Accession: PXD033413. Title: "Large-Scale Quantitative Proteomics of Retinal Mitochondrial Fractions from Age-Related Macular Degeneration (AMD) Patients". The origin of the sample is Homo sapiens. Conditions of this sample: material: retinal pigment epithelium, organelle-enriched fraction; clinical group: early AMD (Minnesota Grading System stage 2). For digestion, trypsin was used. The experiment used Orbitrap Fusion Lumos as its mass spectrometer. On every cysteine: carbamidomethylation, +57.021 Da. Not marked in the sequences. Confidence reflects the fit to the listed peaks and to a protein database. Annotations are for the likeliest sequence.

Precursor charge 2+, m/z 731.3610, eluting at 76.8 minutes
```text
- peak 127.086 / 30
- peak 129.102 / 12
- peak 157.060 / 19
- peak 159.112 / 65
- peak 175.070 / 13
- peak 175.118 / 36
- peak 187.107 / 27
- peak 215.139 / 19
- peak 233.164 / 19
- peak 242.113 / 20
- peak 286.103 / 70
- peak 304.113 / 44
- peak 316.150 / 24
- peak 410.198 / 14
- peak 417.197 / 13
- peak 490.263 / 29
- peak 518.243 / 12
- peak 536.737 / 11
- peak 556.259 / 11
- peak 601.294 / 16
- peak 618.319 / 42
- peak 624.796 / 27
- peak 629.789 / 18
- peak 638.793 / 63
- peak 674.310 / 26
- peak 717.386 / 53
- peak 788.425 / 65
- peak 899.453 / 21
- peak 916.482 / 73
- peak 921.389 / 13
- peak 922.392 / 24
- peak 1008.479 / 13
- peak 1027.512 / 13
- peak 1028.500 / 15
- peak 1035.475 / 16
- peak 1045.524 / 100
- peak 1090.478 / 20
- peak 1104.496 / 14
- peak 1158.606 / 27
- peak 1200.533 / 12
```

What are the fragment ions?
{"y1": 175.12, "y4": 490.26, "y5": 618.32, "y6": 717.39, "y7": 788.43, "y8": 916.48, "y9": 1045.52, "y10": 1158.61, "b2": 175.07, "b3": 304.11, "b4": 417.20, "y5-NH3": 601.29, "y8-NH3": 899.45, "y9-H2O": 1027.51, "y9-NH3": 1028.50, "b2-H2O": 157.06, "b3-H2O": 286.10, "int SLD": 316.15}

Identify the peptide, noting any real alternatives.
#1 SSEIEQAVQSLDR, 99%

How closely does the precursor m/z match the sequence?
m/z calculated: 731.3626. Resulting error: -2.2 ppm.